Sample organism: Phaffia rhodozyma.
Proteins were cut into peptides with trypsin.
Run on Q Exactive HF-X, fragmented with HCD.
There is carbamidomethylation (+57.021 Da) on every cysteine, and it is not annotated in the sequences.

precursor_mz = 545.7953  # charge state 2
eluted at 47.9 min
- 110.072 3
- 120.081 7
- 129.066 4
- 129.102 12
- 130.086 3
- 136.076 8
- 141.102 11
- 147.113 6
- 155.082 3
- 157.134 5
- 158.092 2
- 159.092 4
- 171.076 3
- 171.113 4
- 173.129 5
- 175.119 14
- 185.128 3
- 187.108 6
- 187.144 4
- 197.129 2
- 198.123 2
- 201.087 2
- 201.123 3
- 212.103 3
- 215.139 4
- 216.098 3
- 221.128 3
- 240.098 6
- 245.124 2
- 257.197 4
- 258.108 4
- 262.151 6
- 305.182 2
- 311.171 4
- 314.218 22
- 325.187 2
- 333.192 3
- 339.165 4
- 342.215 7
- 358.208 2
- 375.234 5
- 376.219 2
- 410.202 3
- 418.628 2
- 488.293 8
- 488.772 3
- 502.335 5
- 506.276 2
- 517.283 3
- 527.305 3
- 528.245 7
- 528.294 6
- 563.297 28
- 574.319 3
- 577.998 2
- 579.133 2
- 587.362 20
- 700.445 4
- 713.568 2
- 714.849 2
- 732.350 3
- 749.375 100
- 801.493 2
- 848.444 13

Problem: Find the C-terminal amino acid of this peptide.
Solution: Arginine [R].

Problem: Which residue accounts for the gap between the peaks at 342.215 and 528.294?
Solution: The match is tryptophan (W): gap 186.079, residue mass 186.079.

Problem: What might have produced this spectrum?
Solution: K[+114.0429]VWGMISR
Confidence: 99%

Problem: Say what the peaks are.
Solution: 175.119 = y1+; 262.151 = y2+; 375.234 = y3+; 506.276 = y4+; 563.297 = y5+; 749.375 = y6+; 848.444 = y7+; 342.215 = b2+; 528.294 = b3+; 158.092 = y1-NH3+; 245.124 = y2-NH3+; 358.208 = y3-NH3+; 732.350 = y6-NH3+; 325.187 = b2-NH3+; 314.218 = a2+; 173.129 = internal IS-CO; 201.123 = internal IS; 159.092 = imm W

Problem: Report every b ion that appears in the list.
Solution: b2 and b3.

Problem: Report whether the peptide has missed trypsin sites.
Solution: Count: 0.

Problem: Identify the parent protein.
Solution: Mitochondrial substrate/solute carrier (A0A0F7SQU8), residues 45 to 52.